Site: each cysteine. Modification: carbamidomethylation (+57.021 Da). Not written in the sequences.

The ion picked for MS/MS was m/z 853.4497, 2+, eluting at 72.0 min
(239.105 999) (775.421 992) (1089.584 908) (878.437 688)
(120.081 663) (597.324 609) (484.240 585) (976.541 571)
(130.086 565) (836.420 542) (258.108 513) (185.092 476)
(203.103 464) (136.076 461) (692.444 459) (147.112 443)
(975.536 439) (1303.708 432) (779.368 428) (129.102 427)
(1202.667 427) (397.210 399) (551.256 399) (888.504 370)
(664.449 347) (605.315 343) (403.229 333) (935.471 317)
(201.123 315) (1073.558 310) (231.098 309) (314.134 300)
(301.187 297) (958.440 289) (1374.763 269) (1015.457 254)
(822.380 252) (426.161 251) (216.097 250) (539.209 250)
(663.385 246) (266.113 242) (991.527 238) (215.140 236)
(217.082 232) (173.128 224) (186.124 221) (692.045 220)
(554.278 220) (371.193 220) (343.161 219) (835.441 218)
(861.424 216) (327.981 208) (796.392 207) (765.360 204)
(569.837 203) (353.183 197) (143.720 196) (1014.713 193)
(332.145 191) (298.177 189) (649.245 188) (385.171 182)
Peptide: TTEATLNSLGISEELK
Conf.: very strong, 99%
Molecular formula: C72H124N18O29 | Error: +3.9 ppm | Matched intensity: 31% | Bond coverage: 10 of 15 | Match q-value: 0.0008 | From protein: Tyrosine-protein kinase receptor UFO (AXL, P30530) | Residues: 508-523 | Precursor neutral mass: 1704.885 Da | Order not fixed by the main ion series: G10-I11, S12-L15
Identified fragments: y1-H2O (129.102); y1-NH3 (130.086); y1 (147.112); b2-H2O (185.092); b2 (203.103); b3-H2O (314.134); b3 (332.145); b4-H2O (385.171); y5 (605.315); y7 (775.421); y8 (888.504); y9 (975.536); y10 (1089.584); y11 (1202.667); y12 (1303.708); y13 (1374.763)

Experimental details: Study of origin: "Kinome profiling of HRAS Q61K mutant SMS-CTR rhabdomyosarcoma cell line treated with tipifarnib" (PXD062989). Origin (species): Homo sapiens. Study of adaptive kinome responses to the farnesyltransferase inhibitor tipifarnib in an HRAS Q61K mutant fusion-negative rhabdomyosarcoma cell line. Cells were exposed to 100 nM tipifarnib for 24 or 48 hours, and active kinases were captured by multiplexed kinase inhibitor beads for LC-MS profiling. Conditions of this sample: strain: SMS-CTR; material: rhabdomyosarcoma cell line; genotype: HRAS Q61K mutant; extract: multiplexed kinase inhibitor bead enrichment. The sample was digested using trypsin. The mass spectrometer used was Q Exactive HF, with HCD as the fragmentation method.